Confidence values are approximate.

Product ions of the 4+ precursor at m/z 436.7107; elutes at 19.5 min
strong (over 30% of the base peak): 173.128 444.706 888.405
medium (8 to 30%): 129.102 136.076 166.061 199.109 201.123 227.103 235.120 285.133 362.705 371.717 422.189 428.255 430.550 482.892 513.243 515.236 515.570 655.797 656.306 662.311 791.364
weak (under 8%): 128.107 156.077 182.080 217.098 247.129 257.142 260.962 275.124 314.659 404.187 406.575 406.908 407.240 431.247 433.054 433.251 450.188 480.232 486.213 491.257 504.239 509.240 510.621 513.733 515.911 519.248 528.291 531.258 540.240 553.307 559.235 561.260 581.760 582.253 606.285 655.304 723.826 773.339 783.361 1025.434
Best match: SLPHFHHPETSRPDS - very high
Modifications: none
Formula: C76H110N24O24
Bonds covered: 9 of 14
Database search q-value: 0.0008
Labelled peaks: a_2 at 173.128 | int(PE-CO) at 199.109 | b_2 at 201.123 | int(PE) at 227.103 | int(PH) at 235.120 | int(HH-CO) at 247.129 | int(HF-CO) at 257.142 | int(HH) at 275.124 | int(HF) at 285.133 | y_8++ at 444.706 | y_12+++ at 482.892 | y_9-H2O++ at 504.239 | y_9++ at 513.243 | y_13+++ at 515.236 | y_13+++ iso1 at 515.570 | int(PHFH) at 519.248 | y_5 at 561.260 | y_10++ at 581.760 | y_11++ at 655.304 | int(PHFHH) at 656.306 | y_6 at 662.311 | y_12++ at 723.826 | y_7-H2O at 773.339 | y_7 at 791.364 | y_8 at 888.405

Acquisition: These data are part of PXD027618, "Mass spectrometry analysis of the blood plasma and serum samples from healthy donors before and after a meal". Organism of origin: Homo sapiens. Recorded for this sample: material: blood serum; clinical group: healthy; extract: endogenous peptides (below 10 kDa ultrafiltrate, C18 desalted). Protease: none. Source instrument: Q Exactive HF.